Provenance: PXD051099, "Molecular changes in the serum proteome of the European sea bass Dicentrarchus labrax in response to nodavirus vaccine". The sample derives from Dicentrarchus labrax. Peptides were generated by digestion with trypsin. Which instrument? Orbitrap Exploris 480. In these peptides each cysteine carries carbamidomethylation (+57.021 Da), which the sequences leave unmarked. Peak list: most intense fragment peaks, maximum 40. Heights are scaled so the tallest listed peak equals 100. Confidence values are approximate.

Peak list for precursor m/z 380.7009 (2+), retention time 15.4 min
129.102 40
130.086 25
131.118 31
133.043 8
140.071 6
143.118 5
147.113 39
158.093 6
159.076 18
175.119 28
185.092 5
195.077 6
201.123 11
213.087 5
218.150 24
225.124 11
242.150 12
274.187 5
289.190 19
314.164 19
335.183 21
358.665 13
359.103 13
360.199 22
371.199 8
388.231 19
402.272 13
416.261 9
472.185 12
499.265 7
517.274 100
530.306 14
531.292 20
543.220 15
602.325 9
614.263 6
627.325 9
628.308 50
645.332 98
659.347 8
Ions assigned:
- 158.09: y1-NH3
- 159.08: b2
- 175.12: y1
- 416.26: y4
- 531.29: y5
- 602.33: y6
- 659.35: y7
Assignment: TGAN[+0.9840]GIAR (0.85) / another sequence or form (0.15)
Chemical formula: C30H53N11O12
Backbone bonds with an ion: 5 of 7
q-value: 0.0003
From protein: Complement C3 (LOC127354389, A0A8C4HN87)
Order not fixed by the main ion series: G5-A7